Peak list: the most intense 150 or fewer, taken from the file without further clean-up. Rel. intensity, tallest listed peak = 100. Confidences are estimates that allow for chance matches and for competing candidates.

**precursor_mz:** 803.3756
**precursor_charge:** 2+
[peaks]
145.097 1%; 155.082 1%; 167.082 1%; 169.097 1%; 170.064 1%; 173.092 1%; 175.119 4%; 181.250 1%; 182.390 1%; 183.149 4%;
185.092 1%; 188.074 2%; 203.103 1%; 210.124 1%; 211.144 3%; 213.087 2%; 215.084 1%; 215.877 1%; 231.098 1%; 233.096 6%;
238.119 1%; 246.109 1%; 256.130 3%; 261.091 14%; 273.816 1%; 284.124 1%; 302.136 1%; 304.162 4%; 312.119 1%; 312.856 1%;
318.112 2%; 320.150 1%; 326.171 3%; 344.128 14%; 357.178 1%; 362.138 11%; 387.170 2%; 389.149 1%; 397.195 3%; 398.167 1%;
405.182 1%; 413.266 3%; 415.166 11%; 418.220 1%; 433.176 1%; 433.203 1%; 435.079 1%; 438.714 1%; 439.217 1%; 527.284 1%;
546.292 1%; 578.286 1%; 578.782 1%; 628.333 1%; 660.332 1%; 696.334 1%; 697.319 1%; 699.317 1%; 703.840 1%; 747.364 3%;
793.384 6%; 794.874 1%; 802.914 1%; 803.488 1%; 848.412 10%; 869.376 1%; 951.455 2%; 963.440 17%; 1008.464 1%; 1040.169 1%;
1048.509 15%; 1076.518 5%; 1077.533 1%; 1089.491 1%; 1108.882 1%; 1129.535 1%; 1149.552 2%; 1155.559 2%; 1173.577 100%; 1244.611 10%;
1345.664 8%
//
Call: METAPIDTSNIEER (very strong)
Mods: none | Chemical formula: C65H108N18O27S | Monoisotopic mass: 1604.7352 Da | Matched intensity: 80% | Backbone bonds with an ion: 12 of 13 | Protein: Exosome complex component RRP45 (Exosc9, Q9JHI7) | Residues: 298-311 | Residues the ladder does not order: M1-E2
What each peak is: 175.119 = y1; 304.162 = y2; 433.203 = y3; 546.292 = y4; 660.332 = y5; 747.364 = y6; 848.412 = y7; 963.440 = y8; 1076.518 = y9; 1173.577 = y10; 1244.611 = y11; 1345.664 = y12; 261.091 = b2; 362.138 = b3; 433.176 = b4; 1155.559 = y10-H2O; 578.286 = y10-H2O^2; 344.128 = b3-H2O; 415.166 = b4-H2O; 233.096 = a2; 405.182 = a4; 145.097 = int TA-CO; 155.082 = int TA-H2O; 169.097 = int AP; 173.092 = int TA; 183.149 = int PI-CO; 203.103 = int ET-CO; 211.144 = int PI; 213.087 = int ET-H2O; 231.098 = int ET; 284.124 = int ETA-H2O; 302.136 = int ETA; 326.171 = int PID; 357.178 = int NIE

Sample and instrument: The sample was taken from Mus musculus. Sample conditions: material: RNA pull-down eluate from differentiated neuronal cell lysate; extract: desthiobiotinylated RNA affinity purification. Digest: trypsin. MS/MS acquired on Q Exactive HF. The software merged each recognised isotope cluster into one peak at charge 1.